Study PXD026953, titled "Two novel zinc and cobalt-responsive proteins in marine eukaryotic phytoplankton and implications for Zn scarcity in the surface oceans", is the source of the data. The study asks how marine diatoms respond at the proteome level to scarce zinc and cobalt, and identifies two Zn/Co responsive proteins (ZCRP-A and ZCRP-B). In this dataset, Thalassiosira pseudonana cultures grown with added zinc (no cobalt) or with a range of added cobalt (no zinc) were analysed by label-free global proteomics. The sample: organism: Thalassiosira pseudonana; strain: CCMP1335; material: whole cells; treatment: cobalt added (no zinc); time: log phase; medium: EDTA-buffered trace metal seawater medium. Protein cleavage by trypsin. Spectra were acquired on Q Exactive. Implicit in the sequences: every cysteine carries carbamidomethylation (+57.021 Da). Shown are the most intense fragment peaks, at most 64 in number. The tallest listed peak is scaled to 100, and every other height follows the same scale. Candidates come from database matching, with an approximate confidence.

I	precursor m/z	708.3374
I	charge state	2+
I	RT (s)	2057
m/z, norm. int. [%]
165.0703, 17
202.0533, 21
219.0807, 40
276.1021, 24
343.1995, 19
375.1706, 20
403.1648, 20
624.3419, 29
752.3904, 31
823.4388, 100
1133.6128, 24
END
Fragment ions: 624.3419 = y(5), 752.3904 = y(6), 823.4388 = y(7), 219.0807 = b(2), 343.1995 = y(3)-NH3, 276.1021 = int. M(ox)Q, 375.1706 = int. M(ox)QV
Top hit: AM(ox)M(ox)QVAQTYNVK (very likely, 90%)
Elemental formula: C59H98N16O20S2; Mass error: +1.3 ppm; Intensity explained: 76%; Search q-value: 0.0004; Precursor neutral mass: 1414.660 Da